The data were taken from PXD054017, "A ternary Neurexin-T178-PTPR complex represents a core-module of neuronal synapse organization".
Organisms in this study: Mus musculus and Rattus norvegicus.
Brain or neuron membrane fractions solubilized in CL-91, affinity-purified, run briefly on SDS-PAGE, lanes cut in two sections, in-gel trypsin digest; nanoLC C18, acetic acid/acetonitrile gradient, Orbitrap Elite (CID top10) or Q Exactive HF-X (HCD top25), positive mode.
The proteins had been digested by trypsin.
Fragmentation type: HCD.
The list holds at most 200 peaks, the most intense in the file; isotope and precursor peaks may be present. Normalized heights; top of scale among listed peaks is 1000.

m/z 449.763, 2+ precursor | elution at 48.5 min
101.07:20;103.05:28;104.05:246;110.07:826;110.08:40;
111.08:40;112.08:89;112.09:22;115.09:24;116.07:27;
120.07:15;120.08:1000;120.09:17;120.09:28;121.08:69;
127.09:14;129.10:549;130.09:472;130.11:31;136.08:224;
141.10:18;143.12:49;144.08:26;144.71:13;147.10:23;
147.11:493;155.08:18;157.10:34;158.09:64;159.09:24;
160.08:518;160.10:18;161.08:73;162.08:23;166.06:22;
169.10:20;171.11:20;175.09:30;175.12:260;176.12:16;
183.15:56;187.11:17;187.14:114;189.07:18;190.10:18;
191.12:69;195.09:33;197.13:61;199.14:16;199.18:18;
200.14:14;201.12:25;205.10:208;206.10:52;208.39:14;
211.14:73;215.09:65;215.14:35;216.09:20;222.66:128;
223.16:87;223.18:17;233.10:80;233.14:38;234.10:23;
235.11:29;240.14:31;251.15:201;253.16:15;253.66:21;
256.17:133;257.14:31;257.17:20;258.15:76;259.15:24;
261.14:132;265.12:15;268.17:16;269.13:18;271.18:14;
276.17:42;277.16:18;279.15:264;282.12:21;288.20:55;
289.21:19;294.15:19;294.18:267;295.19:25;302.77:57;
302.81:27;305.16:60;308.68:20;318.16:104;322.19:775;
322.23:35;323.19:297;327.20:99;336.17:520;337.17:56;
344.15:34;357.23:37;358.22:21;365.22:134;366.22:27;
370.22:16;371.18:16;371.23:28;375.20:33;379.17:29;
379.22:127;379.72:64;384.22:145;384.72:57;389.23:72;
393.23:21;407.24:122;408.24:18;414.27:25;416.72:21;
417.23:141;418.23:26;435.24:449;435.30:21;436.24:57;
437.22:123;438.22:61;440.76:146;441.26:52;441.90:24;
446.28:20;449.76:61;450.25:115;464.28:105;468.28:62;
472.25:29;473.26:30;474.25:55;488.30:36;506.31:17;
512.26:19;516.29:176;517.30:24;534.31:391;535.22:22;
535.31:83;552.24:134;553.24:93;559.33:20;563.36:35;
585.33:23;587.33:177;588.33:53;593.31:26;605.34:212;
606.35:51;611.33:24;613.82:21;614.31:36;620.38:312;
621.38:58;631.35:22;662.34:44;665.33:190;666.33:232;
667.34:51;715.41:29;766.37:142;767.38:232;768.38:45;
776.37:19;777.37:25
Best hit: (+27.99)-IHGVVAFK, high, 90%
Calculated monoisotopic mass: 897.5072 Da
Explained intensity: 53%
Cleavages seen: 7 of 7
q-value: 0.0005
Stretches of unproven order: none
Annotated peaks: {"110.07": "immonium H", "111.08": "immonium H iso1", "120.08": "immonium F", "121.08": "immonium F iso1", "129.10": "y1-18", "130.09": "y1-17", "130.11": "y1-18 iso1", "143.12": "VA-28 internal", "147.11": "y1", "157.10": "GV internal", "171.11": "VA internal", "195.09": "HG internal", "199.14": "VV internal", "251.15": "a2", "256.17": "GVV internal", "257.17": "GVV internal iso1", "261.14": "b2-18", "276.17": "y2-18", "277.16": "y2-17", "279.15": "b2", "294.18": "y2", "295.19": "y2 iso1", "318.16": "b3-18", "327.20": "GVVA internal", "336.17": "b3", "337.17": "b3 iso1", "365.22": "y3", "366.22": "y3 iso1", "379.22": "y7^2", "379.72": "y7^2 iso1", "393.23": "HGVV internal", "407.24": "a4", "408.24": "a4 iso1", "417.23": "b4-18", "435.24": "b4", "436.24": "b4 iso1", "440.76": "prec-18^2", "446.28": "y4-18", "449.76": "prec^2", "506.31": "a5", "516.29": "b5-18", "517.30": "b5-18 iso1", "534.31": "b5", "535.31": "b5 iso1", "563.36": "y5", "587.33": "b6-18", "588.33": "b6-18 iso1", "605.34": "b6", "606.35": "b6 iso1", "620.38": "y6", "621.38": "y6 iso1"}